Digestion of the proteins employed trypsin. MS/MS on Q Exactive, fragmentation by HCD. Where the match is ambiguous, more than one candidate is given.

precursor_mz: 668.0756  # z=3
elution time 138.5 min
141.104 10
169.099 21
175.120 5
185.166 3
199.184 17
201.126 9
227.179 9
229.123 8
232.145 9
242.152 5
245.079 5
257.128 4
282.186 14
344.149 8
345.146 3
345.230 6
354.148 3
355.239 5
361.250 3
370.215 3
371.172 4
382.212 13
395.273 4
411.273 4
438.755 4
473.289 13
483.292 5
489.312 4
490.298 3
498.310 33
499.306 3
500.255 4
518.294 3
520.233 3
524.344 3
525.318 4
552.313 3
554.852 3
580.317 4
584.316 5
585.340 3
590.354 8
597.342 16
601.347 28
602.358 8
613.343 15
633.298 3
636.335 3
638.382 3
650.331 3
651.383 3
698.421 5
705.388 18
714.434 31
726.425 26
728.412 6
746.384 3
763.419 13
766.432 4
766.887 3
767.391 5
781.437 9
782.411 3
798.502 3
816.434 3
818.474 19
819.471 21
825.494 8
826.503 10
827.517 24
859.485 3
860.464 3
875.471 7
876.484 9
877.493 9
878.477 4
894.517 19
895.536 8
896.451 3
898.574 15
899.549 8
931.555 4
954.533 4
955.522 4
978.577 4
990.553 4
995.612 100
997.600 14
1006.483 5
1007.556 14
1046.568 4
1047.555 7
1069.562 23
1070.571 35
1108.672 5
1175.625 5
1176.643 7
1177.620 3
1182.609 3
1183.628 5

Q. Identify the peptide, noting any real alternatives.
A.
1) IIQQNPSLLPALLQQIGR (prob. 99%)

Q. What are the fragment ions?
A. 995.612 = y9; 498.310 = y9^2; 714.434 = y6; 601.347 = y5; 827.517 = y7; 169.099 = int. PA; 894.517 = b8; 199.184 = a2; 597.342 = b5; 282.186 = int. LPA; 473.289 = y4; 763.419 = b7-18; 141.104 = int. PA-28; 781.437 = b7; 232.145 = y2; 201.126 = int. SL; 877.493 = b8-17; 227.179 = b2; 345.230 = y3; 355.239 = b3; 242.152 = int. IQ; 584.316 = y5-17; 175.120 = y1; 483.292 = b4; 371.172 = int. QQN; 257.128 = int. QQ; 978.577 = y9-17; 580.317 = b5-17; 395.273 = int. LLPA; 554.852 = y10^2; 370.215 = int. IQQ

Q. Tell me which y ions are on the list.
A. y1, y2, y3, y4, y5, y6, y7, y9 and y10.

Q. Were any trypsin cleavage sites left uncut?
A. Missed sites: 0.

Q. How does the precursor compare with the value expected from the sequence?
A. The theoretical m/z is 668.0651, which gives an error of +15.7 ppm.

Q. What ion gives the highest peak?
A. The ion y9 accounts for m/z 995.612: the last 9 residues (PALLQQIGR), charge 1+.